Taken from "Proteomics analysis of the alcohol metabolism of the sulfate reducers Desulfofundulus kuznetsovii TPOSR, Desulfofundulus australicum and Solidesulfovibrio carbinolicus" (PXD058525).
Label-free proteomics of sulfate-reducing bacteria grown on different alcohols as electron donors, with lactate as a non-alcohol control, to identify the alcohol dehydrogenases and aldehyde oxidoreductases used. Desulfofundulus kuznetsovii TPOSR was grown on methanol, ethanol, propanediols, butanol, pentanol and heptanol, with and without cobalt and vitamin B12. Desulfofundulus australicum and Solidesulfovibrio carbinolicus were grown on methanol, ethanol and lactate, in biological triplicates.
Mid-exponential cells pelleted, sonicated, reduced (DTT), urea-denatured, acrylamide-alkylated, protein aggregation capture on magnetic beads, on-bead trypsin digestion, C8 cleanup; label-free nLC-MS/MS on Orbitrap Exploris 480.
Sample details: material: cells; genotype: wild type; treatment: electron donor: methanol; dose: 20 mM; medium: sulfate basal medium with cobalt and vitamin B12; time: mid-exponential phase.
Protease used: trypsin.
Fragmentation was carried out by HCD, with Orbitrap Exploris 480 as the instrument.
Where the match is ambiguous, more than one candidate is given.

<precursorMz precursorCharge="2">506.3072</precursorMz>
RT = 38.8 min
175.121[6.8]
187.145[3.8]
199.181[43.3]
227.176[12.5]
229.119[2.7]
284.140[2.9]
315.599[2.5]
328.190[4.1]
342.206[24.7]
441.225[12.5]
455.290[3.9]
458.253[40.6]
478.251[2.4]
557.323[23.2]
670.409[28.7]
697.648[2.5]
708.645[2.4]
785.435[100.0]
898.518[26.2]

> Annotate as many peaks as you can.
175.121: y(1); 458.253: y(3); 557.323: y(4); 670.409: y(5); 785.435: y(6); 898.518: y(7); 227.176: b(2); 342.206: b(3); 455.290: b(4); 441.225: y(3)-NH3; 199.181: a(2); 229.119: int. LD; 284.140: int. PW; 328.190: int. DLV

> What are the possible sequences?
1. ILDLVPWR [99%]